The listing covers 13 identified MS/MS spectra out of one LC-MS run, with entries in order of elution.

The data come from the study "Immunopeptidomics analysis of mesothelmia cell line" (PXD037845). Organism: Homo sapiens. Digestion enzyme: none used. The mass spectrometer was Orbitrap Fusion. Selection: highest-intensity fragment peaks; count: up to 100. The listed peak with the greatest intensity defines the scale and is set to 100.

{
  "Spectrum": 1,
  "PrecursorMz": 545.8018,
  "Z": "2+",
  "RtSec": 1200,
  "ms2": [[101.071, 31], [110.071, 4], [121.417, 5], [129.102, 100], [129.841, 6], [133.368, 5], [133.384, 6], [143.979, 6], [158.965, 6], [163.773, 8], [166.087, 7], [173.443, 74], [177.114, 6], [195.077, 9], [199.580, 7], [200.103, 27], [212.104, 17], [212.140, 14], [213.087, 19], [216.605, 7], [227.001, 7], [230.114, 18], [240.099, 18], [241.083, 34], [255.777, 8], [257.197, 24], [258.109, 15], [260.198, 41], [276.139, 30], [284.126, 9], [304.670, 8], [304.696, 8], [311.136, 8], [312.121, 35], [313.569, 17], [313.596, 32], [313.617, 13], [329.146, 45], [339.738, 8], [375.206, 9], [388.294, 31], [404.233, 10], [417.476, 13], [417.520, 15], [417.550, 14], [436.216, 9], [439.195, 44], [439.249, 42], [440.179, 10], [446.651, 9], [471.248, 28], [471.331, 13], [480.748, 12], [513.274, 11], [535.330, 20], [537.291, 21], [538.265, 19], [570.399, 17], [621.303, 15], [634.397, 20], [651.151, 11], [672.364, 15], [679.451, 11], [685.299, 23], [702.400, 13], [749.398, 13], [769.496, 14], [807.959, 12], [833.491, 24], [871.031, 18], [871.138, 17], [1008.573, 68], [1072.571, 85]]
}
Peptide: QEAQVM[+15.9949]KKL - high, 99%
Species: Homo sapiens; Neutral mass: 1089.589 Da
What each peak is: 260.198 (y2); 388.294 (y3); 535.330 (y4); 634.397 (y5); 833.491 (y7); 258.109 (b2); 329.146 (b3); 471.331 (y4-CH4SO); 570.399 (y5-CH4SO); 769.496 (y7-CH4SO); 240.099 (b2-H2O); 241.083 (b2-NH3); 311.136 (b3-H2O); 312.121 (b3-NH3); 439.195 (b4-H2O); 440.179 (b4-NH3); 538.265 (b5-H2O); 685.299 (b6-H2O); 471.248 (b8-H2O^2); 101.071 (a1); 230.114 (a2); 537.291 (precursor-NH3^2); 375.206 (internal-VM[+15.9949]K); 404.233 (internal-M[+15.9949]KK)

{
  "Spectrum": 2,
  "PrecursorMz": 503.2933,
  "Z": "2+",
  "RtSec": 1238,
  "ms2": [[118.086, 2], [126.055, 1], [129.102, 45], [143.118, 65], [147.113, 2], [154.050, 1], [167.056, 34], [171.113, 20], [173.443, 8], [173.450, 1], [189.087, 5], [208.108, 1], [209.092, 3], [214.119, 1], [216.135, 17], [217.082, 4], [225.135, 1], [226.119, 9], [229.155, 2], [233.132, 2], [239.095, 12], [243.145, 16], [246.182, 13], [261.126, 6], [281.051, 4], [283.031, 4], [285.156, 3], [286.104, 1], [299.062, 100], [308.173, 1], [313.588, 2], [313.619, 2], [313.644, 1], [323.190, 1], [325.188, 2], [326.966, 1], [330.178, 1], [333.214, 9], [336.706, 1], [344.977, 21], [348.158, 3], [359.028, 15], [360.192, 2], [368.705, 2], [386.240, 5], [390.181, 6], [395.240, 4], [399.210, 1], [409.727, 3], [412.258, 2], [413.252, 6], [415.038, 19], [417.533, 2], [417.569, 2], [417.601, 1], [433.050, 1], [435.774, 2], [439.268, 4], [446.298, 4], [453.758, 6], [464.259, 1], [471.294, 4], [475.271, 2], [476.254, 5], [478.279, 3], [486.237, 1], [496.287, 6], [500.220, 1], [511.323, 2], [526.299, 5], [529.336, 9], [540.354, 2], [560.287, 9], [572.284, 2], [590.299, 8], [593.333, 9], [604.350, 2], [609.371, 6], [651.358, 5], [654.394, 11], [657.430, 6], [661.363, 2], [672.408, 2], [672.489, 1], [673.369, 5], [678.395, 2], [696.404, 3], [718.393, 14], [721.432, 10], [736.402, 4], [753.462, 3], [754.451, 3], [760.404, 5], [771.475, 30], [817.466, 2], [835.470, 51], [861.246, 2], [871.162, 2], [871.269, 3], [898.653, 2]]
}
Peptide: AVNKM[+15.9949]ISKV - high, 99%
Species: Homo sapiens; Neutral mass: 1004.572 Da
What each peak is: 118.086 (y1); 246.182 (y2); 333.214 (y3); 446.298 (y4); 593.333 (y5); 721.432 (y6); 835.470 (y7); 171.113 (b2); 285.156 (b3); 413.252 (b4); 560.287 (b5); 673.369 (b6); 760.404 (b7); 229.155 (y2-NH3); 529.336 (y5-CH4SO); 657.430 (y6-CH4SO); 771.475 (y7-CH4SO); 817.466 (y7-H2O); 409.727 (y7-NH3^2); 395.240 (b4-H2O); 496.287 (b5-CH4SO); 609.371 (b6-CH4SO); 696.404 (b7-CH4SO); 143.118 (a2); 471.294 (precursor-CH4SO^2); 348.158 (internal-M[+15.9949]IS); 390.181 (internal-NKM[+15.9949]); 476.254 (internal-KM[+15.9949]IS)

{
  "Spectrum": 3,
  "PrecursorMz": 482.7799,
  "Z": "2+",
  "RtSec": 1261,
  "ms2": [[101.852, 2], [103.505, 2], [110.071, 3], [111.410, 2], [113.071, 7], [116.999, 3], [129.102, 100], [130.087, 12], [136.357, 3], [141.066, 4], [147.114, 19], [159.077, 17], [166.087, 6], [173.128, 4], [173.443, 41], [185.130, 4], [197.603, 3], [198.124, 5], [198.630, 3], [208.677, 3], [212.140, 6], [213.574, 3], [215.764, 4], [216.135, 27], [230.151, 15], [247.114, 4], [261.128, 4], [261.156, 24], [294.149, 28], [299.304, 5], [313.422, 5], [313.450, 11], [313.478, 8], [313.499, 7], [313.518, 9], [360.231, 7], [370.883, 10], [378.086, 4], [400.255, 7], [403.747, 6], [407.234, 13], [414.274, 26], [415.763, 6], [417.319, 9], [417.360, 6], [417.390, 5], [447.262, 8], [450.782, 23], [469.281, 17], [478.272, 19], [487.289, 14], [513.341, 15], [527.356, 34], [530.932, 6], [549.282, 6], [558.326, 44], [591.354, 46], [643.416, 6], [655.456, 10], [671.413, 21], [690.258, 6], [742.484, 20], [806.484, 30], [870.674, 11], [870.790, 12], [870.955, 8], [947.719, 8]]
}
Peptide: ASSKLAIM[+15.9949]K - high, 99%
Species: Homo sapiens; Neutral mass: 963.545 Da
What each peak is: 147.114 (y1); 294.149 (y2); 407.234 (y3); 478.272 (y4); 591.354 (y5); 360.231 (y6^2); 806.484 (y7); 403.747 (y7^2); 447.262 (y8^2); 159.077 (b2); 487.289 (b5); 558.326 (b6); 671.413 (b7); 129.102 (y1-H2O); 130.087 (y1-NH3); 230.151 (y2-CH4SO); 414.274 (y4-CH4SO); 527.356 (y5-CH4SO); 655.456 (y6-CH4SO); 742.484 (y7-CH4SO); 141.066 (b2-H2O); 469.281 (b5-H2O); 643.416 (a7); 450.782 (precursor-CH4SO^2); 400.255 (internal-SKLA)

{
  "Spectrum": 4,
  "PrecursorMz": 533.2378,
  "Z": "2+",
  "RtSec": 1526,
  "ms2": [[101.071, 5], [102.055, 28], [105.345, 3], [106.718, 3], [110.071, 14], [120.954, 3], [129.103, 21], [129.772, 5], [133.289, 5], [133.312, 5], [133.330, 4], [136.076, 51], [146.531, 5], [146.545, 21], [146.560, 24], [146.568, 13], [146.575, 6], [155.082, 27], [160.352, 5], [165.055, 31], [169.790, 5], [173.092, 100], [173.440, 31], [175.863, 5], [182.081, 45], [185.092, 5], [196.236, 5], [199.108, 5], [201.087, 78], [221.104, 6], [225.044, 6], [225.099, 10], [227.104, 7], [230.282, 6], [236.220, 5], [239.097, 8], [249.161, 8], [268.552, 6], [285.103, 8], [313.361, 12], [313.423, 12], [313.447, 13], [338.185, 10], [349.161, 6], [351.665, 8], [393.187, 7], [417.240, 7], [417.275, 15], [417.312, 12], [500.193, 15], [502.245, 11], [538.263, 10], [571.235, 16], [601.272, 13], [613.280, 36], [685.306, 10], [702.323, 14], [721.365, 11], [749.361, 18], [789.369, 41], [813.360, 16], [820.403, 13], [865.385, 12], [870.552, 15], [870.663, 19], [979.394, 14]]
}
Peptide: AELSHM[+15.9949]QAY - high, 99%
Species: Homo sapiens; Neutral mass: 1064.461 Da
What each peak is: 182.081 (y1); 865.385 (y7); 201.087 (b2); 538.263 (b5); 685.306 (b6); 813.360 (b7); 601.272 (y5-CH4SO); 749.361 (b7-CH4SO); 173.092 (a2); 338.185 (internal-LSH); 500.193 (internal-SHM[+15.9949]Q); 101.071 (immonium Q); 102.055 (immonium E); 110.071 (immonium H); 136.076 (immonium Y)

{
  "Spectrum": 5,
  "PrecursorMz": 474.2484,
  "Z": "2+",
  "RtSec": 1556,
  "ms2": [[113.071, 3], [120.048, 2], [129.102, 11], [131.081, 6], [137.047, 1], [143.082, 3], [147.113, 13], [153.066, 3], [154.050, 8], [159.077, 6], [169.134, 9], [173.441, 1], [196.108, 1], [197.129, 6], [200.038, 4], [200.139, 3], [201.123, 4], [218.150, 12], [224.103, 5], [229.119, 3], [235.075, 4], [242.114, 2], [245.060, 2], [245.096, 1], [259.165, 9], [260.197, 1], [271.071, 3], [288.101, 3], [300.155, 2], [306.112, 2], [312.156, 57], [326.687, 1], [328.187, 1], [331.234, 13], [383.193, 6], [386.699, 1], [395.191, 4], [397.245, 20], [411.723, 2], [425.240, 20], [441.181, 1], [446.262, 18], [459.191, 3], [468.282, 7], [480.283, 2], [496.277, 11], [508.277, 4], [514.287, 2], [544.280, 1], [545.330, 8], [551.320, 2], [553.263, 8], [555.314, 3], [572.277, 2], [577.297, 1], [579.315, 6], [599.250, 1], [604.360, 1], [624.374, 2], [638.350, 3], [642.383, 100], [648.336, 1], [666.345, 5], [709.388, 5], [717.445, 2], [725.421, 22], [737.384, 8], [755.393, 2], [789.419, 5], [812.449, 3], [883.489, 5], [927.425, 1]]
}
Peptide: ASM[+15.9949]PVDIAK - high, 99%
Species: Homo sapiens; Neutral mass: 946.482 Da
What each peak is: 147.113 (y1); 218.150 (y2); 331.234 (y3); 446.262 (y4); 545.330 (y5); 642.383 (y6); 789.419 (y7); 159.077 (b2); 306.112 (b3); 129.102 (y1-H2O); 200.139 (y2-H2O); 201.123 (y2-NH3); 624.374 (y6-H2O); 725.421 (y7-CH4SO); 386.699 (y7-NH3^2); 812.449 (y8-CH4SO); 242.114 (b3-CH4SO); 288.101 (b3-H2O); 553.263 (b6-CH4SO); 599.250 (b6-H2O); 666.345 (b7-CH4SO); 737.384 (b8-CH4SO); 131.081 (a2); 300.155 (internal-DIA); 312.156 (internal-PVD); 328.187 (internal-VDI); 425.240 (internal-PVDI); 459.191 (internal-M[+15.9949]PVD); 496.277 (internal-PVDIA)

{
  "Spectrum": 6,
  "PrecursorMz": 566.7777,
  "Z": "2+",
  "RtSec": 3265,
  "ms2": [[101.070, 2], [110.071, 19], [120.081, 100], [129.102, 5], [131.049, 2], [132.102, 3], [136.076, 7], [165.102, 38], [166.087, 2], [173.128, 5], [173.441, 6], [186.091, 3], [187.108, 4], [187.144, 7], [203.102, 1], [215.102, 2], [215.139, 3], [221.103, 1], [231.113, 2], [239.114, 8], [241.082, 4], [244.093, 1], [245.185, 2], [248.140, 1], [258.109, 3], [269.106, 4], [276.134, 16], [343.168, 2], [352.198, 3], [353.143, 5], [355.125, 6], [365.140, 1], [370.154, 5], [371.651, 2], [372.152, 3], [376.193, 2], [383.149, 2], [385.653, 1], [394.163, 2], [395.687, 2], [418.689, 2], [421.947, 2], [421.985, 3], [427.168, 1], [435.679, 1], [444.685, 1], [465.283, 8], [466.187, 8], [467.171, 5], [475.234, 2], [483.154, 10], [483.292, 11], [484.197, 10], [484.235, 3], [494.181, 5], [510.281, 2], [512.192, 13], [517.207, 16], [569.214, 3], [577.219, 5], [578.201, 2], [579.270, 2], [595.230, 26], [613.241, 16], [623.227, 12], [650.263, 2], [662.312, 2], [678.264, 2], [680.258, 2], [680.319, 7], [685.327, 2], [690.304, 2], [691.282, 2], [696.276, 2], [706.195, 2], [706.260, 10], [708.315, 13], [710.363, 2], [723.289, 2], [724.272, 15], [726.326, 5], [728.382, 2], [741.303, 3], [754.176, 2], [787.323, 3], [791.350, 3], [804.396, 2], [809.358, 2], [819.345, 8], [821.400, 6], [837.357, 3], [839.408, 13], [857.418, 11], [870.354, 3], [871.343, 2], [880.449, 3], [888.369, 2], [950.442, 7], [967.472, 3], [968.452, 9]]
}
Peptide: FQENMHTLL - high, 99%
Species: Homo sapiens; Neutral mass: 1131.541 Da
What each peak is: 132.102 (y1); 245.185 (y2); 483.292 (y4); 728.382 (y6); 857.418 (y7); 276.134 (b2); 650.263 (b5); 787.323 (b6); 394.163 (b6^2); 888.369 (b7); 444.685 (b7^2); 465.283 (y4-H2O); 710.363 (y6-H2O); 839.408 (y7-H2O); 967.472 (y8-H2O); 968.452 (y8-NH3); 484.235 (y8-H2O^2); 385.653 (b6-NH3^2); 870.354 (b7-H2O); 871.343 (b7-NH3); 435.679 (b7-H2O^2); 248.140 (a2); 352.198 (internal-HTL); 370.154 (internal-MHT); 372.152 (internal-QEN); 383.149 (internal-NMH); 484.197 (internal-NMHT); 512.192 (internal-ENMH); 101.070 (immonium Q); 110.071 (immonium H); 120.081 (immonium F)

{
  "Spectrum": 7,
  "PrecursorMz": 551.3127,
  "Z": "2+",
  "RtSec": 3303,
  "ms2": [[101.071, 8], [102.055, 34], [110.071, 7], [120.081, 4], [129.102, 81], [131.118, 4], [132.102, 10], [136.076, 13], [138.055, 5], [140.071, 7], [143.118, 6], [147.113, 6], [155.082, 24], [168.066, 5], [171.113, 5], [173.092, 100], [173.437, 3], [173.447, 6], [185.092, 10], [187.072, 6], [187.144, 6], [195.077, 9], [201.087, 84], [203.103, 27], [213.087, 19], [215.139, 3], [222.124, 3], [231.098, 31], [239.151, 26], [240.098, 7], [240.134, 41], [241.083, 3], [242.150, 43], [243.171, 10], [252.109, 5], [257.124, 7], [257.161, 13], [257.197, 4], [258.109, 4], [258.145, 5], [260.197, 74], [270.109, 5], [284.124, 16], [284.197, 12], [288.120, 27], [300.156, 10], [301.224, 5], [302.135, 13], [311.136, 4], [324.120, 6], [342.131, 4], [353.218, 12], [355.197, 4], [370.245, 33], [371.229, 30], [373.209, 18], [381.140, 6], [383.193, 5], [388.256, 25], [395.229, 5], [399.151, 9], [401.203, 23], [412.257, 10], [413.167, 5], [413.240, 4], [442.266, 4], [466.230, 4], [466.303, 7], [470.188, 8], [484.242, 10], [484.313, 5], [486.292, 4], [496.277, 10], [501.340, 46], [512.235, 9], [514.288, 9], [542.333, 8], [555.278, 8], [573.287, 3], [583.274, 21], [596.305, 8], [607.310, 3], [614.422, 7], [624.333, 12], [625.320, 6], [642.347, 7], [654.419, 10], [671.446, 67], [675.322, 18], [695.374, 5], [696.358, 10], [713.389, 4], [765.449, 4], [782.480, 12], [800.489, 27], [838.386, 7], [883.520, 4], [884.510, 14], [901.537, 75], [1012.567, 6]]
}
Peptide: AETEGILQKL - high, 99%
Species: Homo sapiens; Neutral mass: 1100.611 Da
What each peak is: 132.102 (y1); 260.197 (y2); 388.256 (y3); 501.340 (y4); 614.422 (y5); 671.446 (y6); 800.489 (y7); 901.537 (y8); 201.087 (b2); 302.135 (b3); 243.171 (y2-NH3); 370.245 (y3-H2O); 371.229 (y3-NH3); 484.313 (y4-NH3); 654.419 (y6-NH3); 782.480 (y7-H2O); 883.520 (y8-H2O); 884.510 (y8-NH3); 442.266 (y8-H2O^2); 1012.567 (y9-H2O); 284.124 (b3-H2O); 413.167 (b4-H2O); 470.188 (b5-H2O); 583.274 (b6-H2O); 696.358 (b7-H2O); 173.092 (a2); 143.118 (internal-GI-CO); 171.113 (internal-GI); 187.072 (internal-EG); 203.103 (internal-ET-CO); 213.087 (internal-ET-H2O); 231.098 (internal-ET); 242.150 (internal-LQ); 257.161 (internal-QK); 270.109 (internal-TEG-H2O); 284.197 (internal-GIL); 288.120 (internal-TEG); 300.156 (internal-EGI); 401.203 (internal-TEGI); 412.257 (internal-GILQ); 413.240 (internal-EGIL); 101.071 (immonium Q); 102.055 (immonium E)

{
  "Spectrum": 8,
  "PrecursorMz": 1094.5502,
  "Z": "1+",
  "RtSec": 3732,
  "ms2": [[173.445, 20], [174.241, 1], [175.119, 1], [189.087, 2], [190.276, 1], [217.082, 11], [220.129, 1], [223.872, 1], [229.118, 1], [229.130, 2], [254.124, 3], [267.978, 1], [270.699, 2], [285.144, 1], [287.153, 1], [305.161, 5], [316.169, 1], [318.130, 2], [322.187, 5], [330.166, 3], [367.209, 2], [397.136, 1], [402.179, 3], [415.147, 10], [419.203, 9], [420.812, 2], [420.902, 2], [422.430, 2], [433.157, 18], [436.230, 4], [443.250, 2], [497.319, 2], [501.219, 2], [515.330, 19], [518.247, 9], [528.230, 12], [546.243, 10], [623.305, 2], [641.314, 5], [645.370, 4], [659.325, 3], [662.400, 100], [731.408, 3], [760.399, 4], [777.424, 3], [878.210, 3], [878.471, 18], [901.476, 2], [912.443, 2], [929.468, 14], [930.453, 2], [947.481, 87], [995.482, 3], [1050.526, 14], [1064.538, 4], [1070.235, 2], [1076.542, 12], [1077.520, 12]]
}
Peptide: SETDLLNRF - high, 99%
Species: Homo sapiens; Neutral mass: 1093.543 Da
What each peak is: 322.187 (y2); 436.230 (y3); 662.400 (y5); 777.424 (y6); 878.471 (y7); 217.082 (b2); 318.130 (b3); 433.157 (b4); 546.243 (b5); 659.325 (b6); 929.468 (b8); 645.370 (y5-NH3); 760.399 (y6-NH3); 415.147 (b4-H2O); 528.230 (b5-H2O); 641.314 (b6-H2O); 912.443 (b8-NH3); 189.087 (a2); 518.247 (a5); 901.476 (a8); 1076.542 (precursor-H2O); 1077.520 (precursor-NH3); 229.118 (internal-DL); 330.166 (internal-TDL); 443.250 (internal-TDLL); 497.319 (internal-LLNR)

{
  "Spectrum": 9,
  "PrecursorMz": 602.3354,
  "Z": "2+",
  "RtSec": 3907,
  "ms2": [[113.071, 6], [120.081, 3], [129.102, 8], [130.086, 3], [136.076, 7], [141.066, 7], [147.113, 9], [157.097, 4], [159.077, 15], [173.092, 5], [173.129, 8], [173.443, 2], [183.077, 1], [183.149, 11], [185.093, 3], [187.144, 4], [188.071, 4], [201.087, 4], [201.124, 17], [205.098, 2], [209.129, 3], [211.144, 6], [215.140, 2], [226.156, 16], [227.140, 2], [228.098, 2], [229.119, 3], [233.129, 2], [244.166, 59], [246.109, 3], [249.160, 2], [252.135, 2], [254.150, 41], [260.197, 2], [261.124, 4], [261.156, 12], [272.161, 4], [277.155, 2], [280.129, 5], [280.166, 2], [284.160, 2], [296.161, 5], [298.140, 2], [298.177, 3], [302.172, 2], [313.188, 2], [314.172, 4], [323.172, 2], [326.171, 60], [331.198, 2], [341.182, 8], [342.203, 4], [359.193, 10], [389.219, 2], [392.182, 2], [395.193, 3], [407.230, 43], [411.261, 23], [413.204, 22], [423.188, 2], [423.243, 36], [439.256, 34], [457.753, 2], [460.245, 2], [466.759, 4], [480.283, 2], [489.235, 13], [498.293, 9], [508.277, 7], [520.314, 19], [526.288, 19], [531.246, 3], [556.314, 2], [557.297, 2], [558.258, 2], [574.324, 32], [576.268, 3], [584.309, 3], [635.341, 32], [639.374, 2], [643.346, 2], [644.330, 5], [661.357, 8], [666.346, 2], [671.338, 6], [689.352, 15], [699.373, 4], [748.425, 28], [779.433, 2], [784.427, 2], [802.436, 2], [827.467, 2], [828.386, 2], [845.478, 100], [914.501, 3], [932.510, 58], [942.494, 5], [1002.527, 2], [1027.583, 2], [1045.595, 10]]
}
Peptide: GTLSPLDIYPK - high, 99%
Species: Homo sapiens; Neutral mass: 1202.656 Da
What each peak is: 147.113 (y1); 244.166 (y2); 407.230 (y3); 520.314 (y4); 635.341 (y5); 748.425 (y6); 845.478 (y7); 423.243 (y7^2); 932.510 (y8); 466.759 (y8^2); 1045.595 (y9); 159.077 (b2); 272.161 (b3); 359.193 (b4); 129.102 (y1-H2O); 130.086 (y1-NH3); 226.156 (y2-H2O); 227.140 (y2-NH3); 389.219 (y3-H2O); 827.467 (y7-H2O); 914.501 (y8-H2O); 457.753 (y8-H2O^2); 1027.583 (y9-H2O); 141.066 (b2-H2O); 254.150 (b3-H2O); 341.182 (b4-H2O); 666.346 (b7-H2O); 779.433 (b8-H2O); 942.494 (b9-H2O); 331.198 (a4); 157.097 (internal-SP-CO); 173.129 (internal-LS-CO); 183.149 (internal-PL-CO); 185.093 (internal-SP); 187.144 (internal-TL-CO); 201.124 (internal-LS); 211.144 (internal-PL); 215.140 (internal-TL); 229.119 (internal-LD); 233.129 (internal-YP-CO); 249.160 (internal-IY-CO); 261.124 (internal-YP); 277.155 (internal-IY); 280.166 (internal-LSP-H2O); 284.160 (internal-TLS-H2O); 298.177 (internal-LSP); 302.172 (internal-TLS); 326.171 (internal-PLD); 342.203 (internal-LDI); 392.182 (internal-DIY); 411.261 (internal-LSPL); 413.204 (internal-SPLD); 439.256 (internal-PLDI); 489.235 (internal-DIYP); 699.373 (internal-PLDIYP); 136.076 (immonium Y)

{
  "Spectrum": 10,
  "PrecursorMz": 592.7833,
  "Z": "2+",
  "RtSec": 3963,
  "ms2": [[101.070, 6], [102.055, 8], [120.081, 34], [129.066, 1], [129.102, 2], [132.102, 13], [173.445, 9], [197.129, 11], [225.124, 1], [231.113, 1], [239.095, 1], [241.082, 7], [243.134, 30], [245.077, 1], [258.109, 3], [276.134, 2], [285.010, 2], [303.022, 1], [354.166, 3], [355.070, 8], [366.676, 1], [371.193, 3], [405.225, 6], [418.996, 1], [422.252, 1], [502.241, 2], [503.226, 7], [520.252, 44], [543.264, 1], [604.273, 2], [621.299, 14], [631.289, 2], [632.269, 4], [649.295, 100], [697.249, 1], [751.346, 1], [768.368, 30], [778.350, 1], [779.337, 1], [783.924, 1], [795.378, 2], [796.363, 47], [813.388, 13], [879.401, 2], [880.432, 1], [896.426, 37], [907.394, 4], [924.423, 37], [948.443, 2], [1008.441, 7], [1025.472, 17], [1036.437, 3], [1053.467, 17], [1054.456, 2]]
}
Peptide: RTFDEFQEL - high, 99%
Species: Homo sapiens; Neutral mass: 1183.552 Da
What each peak is: 132.102 (y1); 405.225 (b3); 520.252 (b4); 649.295 (b5); 796.363 (b6); 924.423 (b7); 1053.467 (b8); 243.134 (y2-H2O); 371.193 (y3-H2O); 502.241 (b4-H2O); 503.226 (b4-NH3); 631.289 (b5-H2O); 632.269 (b5-NH3); 778.350 (b6-H2O); 779.337 (b6-NH3); 907.394 (b7-NH3); 1036.437 (b8-NH3); 621.299 (a5); 768.368 (a6); 896.426 (a7); 1025.472 (a8); 245.077 (internal-DE); 258.109 (internal-QE); 276.134 (internal-FQ); 101.070 (immonium Q); 102.055 (immonium E); 120.081 (immonium F)

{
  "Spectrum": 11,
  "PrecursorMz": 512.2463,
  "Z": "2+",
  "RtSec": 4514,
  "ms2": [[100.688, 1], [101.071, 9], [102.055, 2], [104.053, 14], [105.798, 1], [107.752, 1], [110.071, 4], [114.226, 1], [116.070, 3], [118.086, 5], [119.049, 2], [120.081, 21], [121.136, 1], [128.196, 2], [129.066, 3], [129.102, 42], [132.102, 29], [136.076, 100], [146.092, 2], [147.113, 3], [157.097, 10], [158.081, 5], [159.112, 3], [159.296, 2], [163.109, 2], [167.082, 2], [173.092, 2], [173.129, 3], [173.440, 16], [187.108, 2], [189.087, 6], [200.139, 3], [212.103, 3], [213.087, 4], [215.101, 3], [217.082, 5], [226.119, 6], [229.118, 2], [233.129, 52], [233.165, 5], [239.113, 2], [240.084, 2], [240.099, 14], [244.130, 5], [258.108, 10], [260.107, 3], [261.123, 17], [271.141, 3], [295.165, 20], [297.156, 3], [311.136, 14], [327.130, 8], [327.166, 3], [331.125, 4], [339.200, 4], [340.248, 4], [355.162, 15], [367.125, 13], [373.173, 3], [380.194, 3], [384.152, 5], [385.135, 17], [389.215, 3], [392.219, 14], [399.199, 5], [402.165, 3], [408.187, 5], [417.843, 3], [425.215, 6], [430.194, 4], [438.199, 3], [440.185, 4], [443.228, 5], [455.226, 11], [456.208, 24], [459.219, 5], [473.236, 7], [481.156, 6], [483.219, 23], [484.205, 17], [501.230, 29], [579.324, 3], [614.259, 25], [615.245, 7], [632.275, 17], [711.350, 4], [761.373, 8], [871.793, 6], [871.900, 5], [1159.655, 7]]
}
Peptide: QESGVMPYL - high, 99%
Species: Homo sapiens; Neutral mass: 1022.478 Da
What each peak is: 132.102 (y1); 295.165 (y2); 392.219 (y3); 258.108 (b2); 402.165 (b4); 501.230 (b5); 632.275 (b6); 240.099 (b2-H2O); 327.130 (b3-H2O); 384.152 (b4-H2O); 385.135 (b4-NH3); 483.219 (b5-H2O); 484.205 (b5-NH3); 614.259 (b6-H2O); 615.245 (b6-NH3); 101.071 (a1); 473.236 (a5); 129.102 (internal-GV-CO); 157.097 (internal-GV); 189.087 (internal-ES-CO); 217.082 (internal-ES); 226.119 (internal-SGV-H2O); 233.129 (internal-PY-CO); 244.130 (internal-SGV); 261.123 (internal-PY); 373.173 (internal-ESGV); 102.055 (immonium E); 104.053 (immonium M); 136.076 (immonium Y)

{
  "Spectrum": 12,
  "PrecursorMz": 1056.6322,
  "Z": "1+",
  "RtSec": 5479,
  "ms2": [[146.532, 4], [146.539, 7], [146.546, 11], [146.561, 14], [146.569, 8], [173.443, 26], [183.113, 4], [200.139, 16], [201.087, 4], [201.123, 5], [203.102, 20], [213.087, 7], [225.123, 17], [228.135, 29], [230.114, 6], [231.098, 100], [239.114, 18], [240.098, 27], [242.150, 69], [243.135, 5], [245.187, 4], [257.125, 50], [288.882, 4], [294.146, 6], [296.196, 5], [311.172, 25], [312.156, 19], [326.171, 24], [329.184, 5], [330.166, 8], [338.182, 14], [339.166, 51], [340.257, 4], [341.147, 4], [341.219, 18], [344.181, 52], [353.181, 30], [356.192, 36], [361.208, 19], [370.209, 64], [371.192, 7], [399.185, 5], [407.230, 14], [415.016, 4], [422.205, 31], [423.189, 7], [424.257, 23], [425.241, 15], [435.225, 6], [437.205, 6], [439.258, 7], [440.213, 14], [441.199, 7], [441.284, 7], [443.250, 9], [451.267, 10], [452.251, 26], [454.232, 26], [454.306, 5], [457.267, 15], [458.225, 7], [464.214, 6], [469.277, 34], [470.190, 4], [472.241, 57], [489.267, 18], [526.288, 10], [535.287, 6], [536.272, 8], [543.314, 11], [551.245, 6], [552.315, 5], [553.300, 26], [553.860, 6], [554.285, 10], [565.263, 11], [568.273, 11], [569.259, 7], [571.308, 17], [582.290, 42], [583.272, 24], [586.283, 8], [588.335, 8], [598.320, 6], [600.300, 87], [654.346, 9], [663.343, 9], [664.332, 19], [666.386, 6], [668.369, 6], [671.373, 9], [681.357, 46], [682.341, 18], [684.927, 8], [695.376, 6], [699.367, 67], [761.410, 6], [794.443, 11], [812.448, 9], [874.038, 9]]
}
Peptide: TELQQVILI - high, 99%
Species: Homo sapiens; Neutral mass: 1055.625 Da
What each peak is: 245.187 (y2); 231.098 (b2); 344.181 (b3); 472.241 (b4); 600.300 (b5); 699.367 (b6); 812.448 (b7); 340.257 (y3-H2O); 454.232 (b4-H2O); 582.290 (b5-H2O); 583.272 (b5-NH3); 681.357 (b6-H2O); 682.341 (b6-NH3); 794.443 (b7-H2O); 203.102 (a2); 671.373 (a6); 341.219 (internal-QVI); 353.181 (internal-ELQ-H2O); 356.192 (internal-QQV); 370.209 (internal-LQQ); 371.192 (internal-ELQ); 454.306 (internal-QVIL); 469.277 (internal-LQQV)

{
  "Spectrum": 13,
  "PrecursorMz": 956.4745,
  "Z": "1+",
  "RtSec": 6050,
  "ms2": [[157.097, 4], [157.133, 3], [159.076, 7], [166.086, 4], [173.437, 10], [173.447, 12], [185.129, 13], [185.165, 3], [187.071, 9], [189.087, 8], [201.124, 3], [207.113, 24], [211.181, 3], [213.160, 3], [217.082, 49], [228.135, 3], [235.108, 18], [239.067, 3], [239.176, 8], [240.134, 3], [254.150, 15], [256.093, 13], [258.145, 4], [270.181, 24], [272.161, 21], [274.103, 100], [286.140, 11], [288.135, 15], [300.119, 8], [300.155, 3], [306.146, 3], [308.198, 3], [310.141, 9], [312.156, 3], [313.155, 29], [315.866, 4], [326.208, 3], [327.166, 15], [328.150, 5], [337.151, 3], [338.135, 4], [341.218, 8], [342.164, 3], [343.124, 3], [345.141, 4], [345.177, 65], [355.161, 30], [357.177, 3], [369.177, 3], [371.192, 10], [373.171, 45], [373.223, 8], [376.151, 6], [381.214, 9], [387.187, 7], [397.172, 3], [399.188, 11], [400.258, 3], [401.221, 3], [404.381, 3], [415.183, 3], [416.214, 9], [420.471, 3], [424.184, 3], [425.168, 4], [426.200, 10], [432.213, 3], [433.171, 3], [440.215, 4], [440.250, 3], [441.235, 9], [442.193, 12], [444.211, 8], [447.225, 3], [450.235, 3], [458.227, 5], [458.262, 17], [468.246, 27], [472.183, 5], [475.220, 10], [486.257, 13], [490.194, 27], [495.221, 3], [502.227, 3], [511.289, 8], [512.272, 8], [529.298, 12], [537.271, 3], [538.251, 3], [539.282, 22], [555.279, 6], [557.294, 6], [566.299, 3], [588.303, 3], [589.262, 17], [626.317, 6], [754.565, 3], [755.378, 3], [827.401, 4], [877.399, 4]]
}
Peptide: SEGVLASFF - high, 99%
Species: Homo sapiens; Neutral mass: 955.467 Da
What each peak is: 166.086 (y1); 313.155 (y2); 217.082 (b2); 274.103 (b3); 373.171 (b4); 486.257 (b5); 557.294 (b6); 566.299 (y5-H2O); 355.161 (b4-H2O); 468.246 (b5-H2O); 539.282 (b6-H2O); 626.317 (b7-H2O); 189.087 (a2); 345.177 (a4); 458.262 (a5); 529.298 (a6); 254.150 (internal-LAS-H2O); 270.181 (internal-GVL); 272.161 (internal-LAS); 286.140 (internal-EGV); 288.135 (internal-ASF-H2O); 306.146 (internal-ASF); 341.218 (internal-GVLA)